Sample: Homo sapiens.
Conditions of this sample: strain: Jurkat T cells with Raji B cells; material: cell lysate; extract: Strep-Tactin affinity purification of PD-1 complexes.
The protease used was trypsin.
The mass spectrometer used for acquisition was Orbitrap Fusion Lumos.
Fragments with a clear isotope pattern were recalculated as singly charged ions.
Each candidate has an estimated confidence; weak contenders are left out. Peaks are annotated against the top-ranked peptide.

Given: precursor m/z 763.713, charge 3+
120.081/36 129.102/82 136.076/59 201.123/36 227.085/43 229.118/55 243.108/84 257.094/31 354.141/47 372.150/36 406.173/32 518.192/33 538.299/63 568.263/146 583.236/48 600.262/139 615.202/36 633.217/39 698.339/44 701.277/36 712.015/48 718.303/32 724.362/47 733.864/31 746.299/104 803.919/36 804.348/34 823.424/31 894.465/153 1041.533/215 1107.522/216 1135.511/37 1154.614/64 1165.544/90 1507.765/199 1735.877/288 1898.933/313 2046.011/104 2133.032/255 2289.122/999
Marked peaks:
120.081,Imm-F
129.102,a2
136.076,Imm-Y
201.123,int TV
538.299,y4
568.263,b10^2
698.339,b12^2
724.362,y6
733.864,b13^2
804.348,b7
823.424,y7
894.465,y8
1041.533,y9
1107.522,a10
1135.511,b10
1154.614,y10
1735.877,y15
1898.933,y16
2046.011,y17
2133.032,y18
2289.122,parent
Best hit: GVSFYEVPPHLFAVADTVYR plus a sodium ion in place of a proton (+21.982 Da), site not determined, 90%
From protein: Unconventional myosin-Ic (MYO1C, O00159); Precursor neutral mass: 2288.117 Da